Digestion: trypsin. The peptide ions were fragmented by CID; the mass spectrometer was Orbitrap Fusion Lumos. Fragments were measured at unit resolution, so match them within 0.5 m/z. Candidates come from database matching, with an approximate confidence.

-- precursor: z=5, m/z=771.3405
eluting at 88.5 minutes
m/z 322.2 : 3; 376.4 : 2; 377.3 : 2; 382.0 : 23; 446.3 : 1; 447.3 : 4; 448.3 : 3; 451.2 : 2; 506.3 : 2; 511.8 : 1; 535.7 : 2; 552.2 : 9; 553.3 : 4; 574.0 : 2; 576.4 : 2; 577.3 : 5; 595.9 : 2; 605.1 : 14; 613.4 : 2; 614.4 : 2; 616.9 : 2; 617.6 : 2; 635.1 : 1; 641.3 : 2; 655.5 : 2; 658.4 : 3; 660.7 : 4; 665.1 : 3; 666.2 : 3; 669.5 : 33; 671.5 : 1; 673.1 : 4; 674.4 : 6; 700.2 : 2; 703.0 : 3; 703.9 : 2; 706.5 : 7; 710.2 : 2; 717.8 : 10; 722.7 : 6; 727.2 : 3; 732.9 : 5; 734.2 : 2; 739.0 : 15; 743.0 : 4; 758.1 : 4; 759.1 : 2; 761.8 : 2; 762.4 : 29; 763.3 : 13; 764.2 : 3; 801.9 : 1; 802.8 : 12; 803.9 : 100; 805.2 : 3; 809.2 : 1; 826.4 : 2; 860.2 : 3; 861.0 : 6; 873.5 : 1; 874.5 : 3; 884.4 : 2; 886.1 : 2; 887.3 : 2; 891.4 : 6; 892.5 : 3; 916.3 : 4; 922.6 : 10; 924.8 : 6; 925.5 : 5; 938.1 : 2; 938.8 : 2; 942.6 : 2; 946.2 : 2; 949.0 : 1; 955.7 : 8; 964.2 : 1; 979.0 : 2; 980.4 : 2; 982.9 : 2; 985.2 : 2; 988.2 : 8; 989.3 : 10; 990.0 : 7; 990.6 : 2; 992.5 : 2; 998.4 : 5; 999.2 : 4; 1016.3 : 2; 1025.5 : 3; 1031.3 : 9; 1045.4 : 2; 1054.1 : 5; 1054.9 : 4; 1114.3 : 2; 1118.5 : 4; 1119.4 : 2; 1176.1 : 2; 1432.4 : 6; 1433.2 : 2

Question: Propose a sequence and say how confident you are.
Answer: (tmt)-FEEESK(tmt)EPVADEEEEDS(ph)DDDVEPITEFR
Certainty: 99%

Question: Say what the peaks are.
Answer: b7++ (669.5), y6 (762.4), y6++ (382.0), b6++ (605.1), y6 isotope (763.3), b10++ (802.8), b8++ (717.8), b13++ (989.3), y4 (552.2), y7 (891.4), b14++ (1054.1), b15++ (1118.5), y12-H3PO4++ (703.0), y2 (322.2), y7 isotope (892.5), y8 (990.6), b2 (506.3)